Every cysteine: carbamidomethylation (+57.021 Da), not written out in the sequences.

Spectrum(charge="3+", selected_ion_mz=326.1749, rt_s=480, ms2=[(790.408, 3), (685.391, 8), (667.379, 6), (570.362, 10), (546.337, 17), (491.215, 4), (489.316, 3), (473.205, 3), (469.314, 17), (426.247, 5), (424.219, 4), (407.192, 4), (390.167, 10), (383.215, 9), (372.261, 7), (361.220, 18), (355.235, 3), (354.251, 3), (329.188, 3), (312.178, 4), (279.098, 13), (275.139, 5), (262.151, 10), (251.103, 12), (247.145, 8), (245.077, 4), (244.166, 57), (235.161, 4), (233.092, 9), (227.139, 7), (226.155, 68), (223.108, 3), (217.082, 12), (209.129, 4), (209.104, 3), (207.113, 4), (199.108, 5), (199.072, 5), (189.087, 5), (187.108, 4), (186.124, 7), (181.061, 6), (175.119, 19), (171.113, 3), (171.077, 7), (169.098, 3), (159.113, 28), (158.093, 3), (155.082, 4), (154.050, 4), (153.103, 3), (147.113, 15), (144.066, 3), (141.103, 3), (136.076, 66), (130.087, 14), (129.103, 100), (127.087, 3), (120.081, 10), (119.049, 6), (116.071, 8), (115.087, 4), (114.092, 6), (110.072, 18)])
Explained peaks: y1+ +R (175.12), y2+ +S (262.15), y3+ +V (361.22), y4+ +K (489.32), y5+ +G (546.34), y7+ +DE (790.41), b2+ +SV (187.11), y1-NH3+ (158.09), y6-H2O++ (329.19), b2-H2O+ (169.10), a2+ (159.11)
Putative peptide: SVDEGKVSR, 0.99
Error: +4.4 ppm
Bond coverage: 6 of 8
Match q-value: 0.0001
Protein: SEC23-interacting protein (Sec23ip, Q6NZC7)
Organism: Mus musculus
Measured neutral mass: 975.503 Da

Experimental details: The analysed material came from Mus musculus. Protease used: trypsin. MS/MS on Q Exactive HF, fragmentation by HCD.